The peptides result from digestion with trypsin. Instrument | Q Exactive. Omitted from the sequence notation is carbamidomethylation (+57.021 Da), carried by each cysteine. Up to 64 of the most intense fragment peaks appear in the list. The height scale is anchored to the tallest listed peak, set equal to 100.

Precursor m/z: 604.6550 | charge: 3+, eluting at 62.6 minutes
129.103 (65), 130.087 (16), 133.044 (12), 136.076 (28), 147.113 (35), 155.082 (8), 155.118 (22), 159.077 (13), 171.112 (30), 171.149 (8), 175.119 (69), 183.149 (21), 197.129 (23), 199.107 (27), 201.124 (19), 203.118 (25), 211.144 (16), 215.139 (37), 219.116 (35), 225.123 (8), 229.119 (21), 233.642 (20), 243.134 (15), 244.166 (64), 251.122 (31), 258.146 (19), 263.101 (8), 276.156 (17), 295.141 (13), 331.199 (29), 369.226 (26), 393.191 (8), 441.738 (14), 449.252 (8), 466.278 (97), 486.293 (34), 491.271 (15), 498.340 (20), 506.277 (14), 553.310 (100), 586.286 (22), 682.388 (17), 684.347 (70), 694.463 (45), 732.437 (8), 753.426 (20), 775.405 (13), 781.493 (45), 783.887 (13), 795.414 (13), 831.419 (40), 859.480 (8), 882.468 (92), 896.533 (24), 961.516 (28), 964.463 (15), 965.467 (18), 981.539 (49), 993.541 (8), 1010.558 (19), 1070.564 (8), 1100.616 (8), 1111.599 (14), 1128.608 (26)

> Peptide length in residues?
Length: 16 residues.

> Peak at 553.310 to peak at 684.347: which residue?
The match is methionine (M): gap 131.037, residue mass 131.040.

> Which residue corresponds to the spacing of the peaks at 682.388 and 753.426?
The gap comes to 71.038. The residue that fits is alanine (A), residue mass 71.037.

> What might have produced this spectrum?
LSRPEVAEVFMSPPPR (prob. 0.99)

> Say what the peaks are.
171.11: int VA | 175.12: y1+ | 201.12: b2+ | 229.12: int EV | 233.64: y4++ | 369.23: y3+ | 441.74: b8++ | 449.25: y4-NH3+ | 466.28: y4+ | 491.27: b9++ | 553.31: y5+ | 682.39: b6+ | 684.35: y6+ | 753.43: b7+ | 831.42: y7+ | 882.47: b8+ | 981.54: b9+ | 1100.62: a10+ | 1128.61: b10+

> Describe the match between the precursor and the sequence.
Taking 604.6539 as the calculated m/z, the error equals +1.8 ppm.

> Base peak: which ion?
The peak at m/z 553.310 is assigned to y5+, which represents the last 5 residues (SPPPR), charge 1+.

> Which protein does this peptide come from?
PfaD family protein (MXAN_3934, Q1D5F9), residues 171 to 186.